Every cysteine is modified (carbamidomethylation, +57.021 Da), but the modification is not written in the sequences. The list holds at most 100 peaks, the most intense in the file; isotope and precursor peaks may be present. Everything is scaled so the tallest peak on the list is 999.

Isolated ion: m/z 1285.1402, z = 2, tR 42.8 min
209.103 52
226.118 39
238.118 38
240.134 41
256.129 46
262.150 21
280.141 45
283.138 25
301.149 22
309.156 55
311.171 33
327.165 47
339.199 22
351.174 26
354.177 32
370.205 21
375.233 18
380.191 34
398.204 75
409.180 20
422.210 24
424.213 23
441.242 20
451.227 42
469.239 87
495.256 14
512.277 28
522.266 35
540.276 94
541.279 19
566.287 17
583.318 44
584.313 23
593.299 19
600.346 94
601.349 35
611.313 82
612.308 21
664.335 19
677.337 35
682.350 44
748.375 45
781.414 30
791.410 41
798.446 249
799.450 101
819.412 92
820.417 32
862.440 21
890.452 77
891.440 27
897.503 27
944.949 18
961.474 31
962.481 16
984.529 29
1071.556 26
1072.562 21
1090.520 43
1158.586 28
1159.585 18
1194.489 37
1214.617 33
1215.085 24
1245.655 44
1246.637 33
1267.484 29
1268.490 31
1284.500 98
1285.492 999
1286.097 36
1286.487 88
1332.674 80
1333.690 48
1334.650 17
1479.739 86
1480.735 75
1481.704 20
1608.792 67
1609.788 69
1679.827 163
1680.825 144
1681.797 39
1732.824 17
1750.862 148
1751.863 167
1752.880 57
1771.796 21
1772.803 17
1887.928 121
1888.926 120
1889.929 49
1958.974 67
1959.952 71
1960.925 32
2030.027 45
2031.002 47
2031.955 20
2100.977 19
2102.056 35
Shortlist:
* AAPASAAAAHAAEFSSSSSVPTPQISR 99%
Mods: none; Molecular formula: C109H173N33O39; Share of listed intensity explained: 64%; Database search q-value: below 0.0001; Protein match: Uncharacterized protein (LMXM_25_0600, E9AXD7); Residues: 80-106; Precursor neutral mass: 2568.266 Da
Peak labels: 798.446 y7+ | 1751.863 y17+ M+1 | 1679.827 y16+ | 1750.862 y17+ | 1680.825 y16+ M+1 | 1887.928 y18+ | 1888.926 y18+ M+1 | 799.450 y7+ M+1 | 540.276 b7+ | 600.346 y5+ | 819.412 b10+ | 469.239 b6+ | 1479.739 y14+ | 611.313 b8+ | 1332.674 y13+ | 890.452 b11+ | 1480.735 y14+ M+1 | 398.204 b5+ | 1609.788 y15+ M+1 | 1958.974 y19+ | 1608.792 y15+ | 1752.880 y17+ M+2 | 309.156 internal TPQ-H2O | 209.103 internal AH | 1889.929 y18+ M+2 | 327.165 internal TPQ | 256.129 internal PAS | 2030.027 y20+ | 280.141 internal AAH | 583.318 y5-NH3+ | 682.350 b9+ | 1245.655 y12+ | 1090.520 b13+ | 451.227 b6-H2O+ | 791.410 a10+ | 240.134 b3+ | 226.118 internal PQ | 238.118 internal PAS-H2O | 522.266 b7-H2O+ | 601.349 y5+ M+1 | 380.191 b5-H2O+ | 311.171 b4+ | 820.417 b10+ M+1 | 961.474 b12+ | 781.414 y7-NH3+ | 984.529 y9+ | 512.277 a7+ | 1158.586 y11+ | 897.503 y8+ | 351.174 internal AAAH | 1071.556 y10+ | 339.199 internal PQI | 301.149 internal ASAA | 1072.562 y10+ M+1 | 262.150 y2+ | 1771.796 b20+ | 370.205 a5+ | 441.242 a6+ | 409.180 internal HAAE | 541.279 b7+ M+1 | 664.335 b9-H2O+ | 593.299 b8-H2O+ | 375.233 y3+ | 1159.585 y11+ M+1 | 1732.824 y17-H2O+ | 1772.803 b20+ M+1 | 962.481 b12+ M+1

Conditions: In terms of species, the sample is from Leishmania mexicana MHOM/GT/2001/U1103. The peptides come from proteins digested with trypsin. Fragment spectra were generated by HCD and measured on Q Exactive.